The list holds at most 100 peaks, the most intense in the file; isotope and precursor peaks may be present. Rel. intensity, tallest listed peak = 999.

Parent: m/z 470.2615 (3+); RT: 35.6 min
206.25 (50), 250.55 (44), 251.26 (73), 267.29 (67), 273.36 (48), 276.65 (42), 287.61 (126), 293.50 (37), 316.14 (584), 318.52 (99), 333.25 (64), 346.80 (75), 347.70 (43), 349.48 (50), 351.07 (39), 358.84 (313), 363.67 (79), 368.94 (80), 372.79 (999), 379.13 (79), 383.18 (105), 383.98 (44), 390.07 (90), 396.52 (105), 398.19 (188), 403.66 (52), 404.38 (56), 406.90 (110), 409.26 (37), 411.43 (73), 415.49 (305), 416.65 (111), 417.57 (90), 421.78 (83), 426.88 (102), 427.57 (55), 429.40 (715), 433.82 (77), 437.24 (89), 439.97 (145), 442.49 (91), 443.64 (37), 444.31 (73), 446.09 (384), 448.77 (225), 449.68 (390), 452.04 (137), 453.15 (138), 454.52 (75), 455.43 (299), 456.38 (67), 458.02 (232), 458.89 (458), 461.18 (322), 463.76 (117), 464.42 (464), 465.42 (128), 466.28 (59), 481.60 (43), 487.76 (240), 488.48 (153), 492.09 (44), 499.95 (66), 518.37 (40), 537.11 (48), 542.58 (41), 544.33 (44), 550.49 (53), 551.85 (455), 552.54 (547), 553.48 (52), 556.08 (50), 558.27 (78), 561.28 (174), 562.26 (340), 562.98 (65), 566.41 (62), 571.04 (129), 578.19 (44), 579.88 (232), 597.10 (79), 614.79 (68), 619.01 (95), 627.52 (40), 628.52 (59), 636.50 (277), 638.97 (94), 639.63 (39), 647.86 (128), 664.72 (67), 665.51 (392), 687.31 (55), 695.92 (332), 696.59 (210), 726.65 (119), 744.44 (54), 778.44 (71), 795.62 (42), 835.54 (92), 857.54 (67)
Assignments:
552.54,y(5)
665.51,y(6)
390.07,y(7)(2+)
835.54,y(8)
579.88,y(11)(2+)
636.50,y(12)(2+)
251.26,b(2)
437.24,b(4)
316.14,b(6)(2+)
744.44,b(7)
372.79,b(7)(2+)
857.54,b(8)
429.40,b(8)(2+)
464.42,p-H2O(3+)
553.48,y(5) M+1
Proposed peptide: HLADHGLLSGVQR[+6.0201]
Match confidence: 99%
Close rivals: -
Modifications: a heavy SILAC label on R13
Calculated monoisotopic mass: 1407.7678 Da
Bonds covered: 7 of 12
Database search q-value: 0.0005
Protein: Small ribosomal subunit protein uS14m (Mrps14, Q9CR88)
Taxon: Mus musculus
Order not shown by the fragments: A3-D4, S9-R13

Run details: The sample was obtained from Mus musculus. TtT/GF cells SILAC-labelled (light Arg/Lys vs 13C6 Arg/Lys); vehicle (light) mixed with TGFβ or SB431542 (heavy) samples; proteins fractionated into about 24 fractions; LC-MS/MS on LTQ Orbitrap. The sample was digested using trypsin. Which instrument? LTQ Orbitrap. Expect fragment mass errors of up to 0.5 m/z.